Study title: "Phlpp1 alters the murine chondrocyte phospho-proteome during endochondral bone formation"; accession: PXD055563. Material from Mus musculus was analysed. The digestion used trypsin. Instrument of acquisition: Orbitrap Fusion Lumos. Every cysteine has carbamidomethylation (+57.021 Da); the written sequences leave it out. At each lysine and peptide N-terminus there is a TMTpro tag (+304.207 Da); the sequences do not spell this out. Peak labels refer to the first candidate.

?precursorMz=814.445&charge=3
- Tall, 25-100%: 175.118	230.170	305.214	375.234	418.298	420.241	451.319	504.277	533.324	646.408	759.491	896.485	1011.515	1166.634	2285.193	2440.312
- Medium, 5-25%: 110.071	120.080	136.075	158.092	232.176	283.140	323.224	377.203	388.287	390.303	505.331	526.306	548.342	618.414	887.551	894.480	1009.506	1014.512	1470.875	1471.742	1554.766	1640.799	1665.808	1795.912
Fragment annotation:
m/z 175.118: y1
m/z 375.234: y3
m/z 504.277: y4
m/z 526.306: y6²⁺
m/z 1166.634: y7
m/z 1554.766: y10
m/z 1795.912: y12
m/z 420.241: b1
m/z 533.324: b2
m/z 646.408: b3
m/z 759.491: b4
m/z 887.551: b5
m/z 158.092: y1-NH3
m/z 1665.808: y11-NH3
m/z 505.331: a2
m/z 618.414: a3
m/z 305.214: cleaved tag
Possible peptides: {"DLILQCLDDKDESIR": 0.99}
Mods: only the fixed ones
Molecular formula: C92[13C]14H179N23[15N]4O35S
Cleavages seen: 10 of 14
From protein: AP-3 complex subunit delta-1 (Ap3d1, O54774)
Organism: Mus musculus
Neutral mass: 2440.313 Da
Stretches of unproven order: C6-D8, K10-D11, S13-I14